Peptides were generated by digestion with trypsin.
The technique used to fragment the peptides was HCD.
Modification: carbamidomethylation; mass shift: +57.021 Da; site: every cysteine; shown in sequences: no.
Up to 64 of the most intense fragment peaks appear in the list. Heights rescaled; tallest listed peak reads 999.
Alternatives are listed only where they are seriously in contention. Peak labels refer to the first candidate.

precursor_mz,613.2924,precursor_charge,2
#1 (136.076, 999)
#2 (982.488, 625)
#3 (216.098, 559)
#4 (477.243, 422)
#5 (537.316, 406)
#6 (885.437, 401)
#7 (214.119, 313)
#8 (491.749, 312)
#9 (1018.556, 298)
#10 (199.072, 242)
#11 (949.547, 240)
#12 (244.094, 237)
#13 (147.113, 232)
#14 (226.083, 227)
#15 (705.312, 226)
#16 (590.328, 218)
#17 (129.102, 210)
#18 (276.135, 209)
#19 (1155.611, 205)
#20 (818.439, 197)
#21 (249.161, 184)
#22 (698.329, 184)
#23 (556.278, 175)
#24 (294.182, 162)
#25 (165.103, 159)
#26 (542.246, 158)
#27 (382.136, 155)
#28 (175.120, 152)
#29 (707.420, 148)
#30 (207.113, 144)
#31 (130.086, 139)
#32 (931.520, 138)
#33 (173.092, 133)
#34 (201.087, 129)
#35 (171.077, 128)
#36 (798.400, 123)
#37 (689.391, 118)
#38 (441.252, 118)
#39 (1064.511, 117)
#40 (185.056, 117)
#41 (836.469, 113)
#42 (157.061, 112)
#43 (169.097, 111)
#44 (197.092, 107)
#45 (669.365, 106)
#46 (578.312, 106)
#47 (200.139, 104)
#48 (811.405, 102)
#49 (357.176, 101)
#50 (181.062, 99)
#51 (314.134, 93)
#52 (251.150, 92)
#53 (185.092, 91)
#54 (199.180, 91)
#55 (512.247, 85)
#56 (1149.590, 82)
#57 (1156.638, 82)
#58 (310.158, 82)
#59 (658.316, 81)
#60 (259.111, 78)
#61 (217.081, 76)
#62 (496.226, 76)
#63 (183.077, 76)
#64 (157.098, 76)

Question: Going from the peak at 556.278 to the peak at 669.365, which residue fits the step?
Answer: The spacing of 113.087 matches leucine or isoleucine (L/I), whose residue mass is 113.084.

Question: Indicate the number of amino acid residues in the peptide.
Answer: 10 residues long.

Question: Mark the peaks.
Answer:
y1 +K: 147.113
y2 +F: 294.182
y3 +F: 441.252
y4 +D: 556.278
y5 +I: 669.365
y6 +E: 798.400
y7 +S: 885.437
y8 +P: 982.488
y8²⁺: 491.749
b2 +NE: 244.094
y1-H2O: 129.102
y1-NH3: 130.086
b2-H2O: 226.083
a2: 216.098
int(EPS): 314.134
int(PSEID): 542.246

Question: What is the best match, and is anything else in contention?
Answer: NEPSEIDFFK
P(correct): 0.99
Could also be: nothing close
Another precursor seems to contribute: VNIQDIHSIEVLGGSTR (3+, m/z 613.33): y1 175.120, b2 214.119, y5 477.243, y6 590.328, y7 689.391, y8 818.439, y9 931.520, y10 1018.556, b10 1149.590, y11 1155.611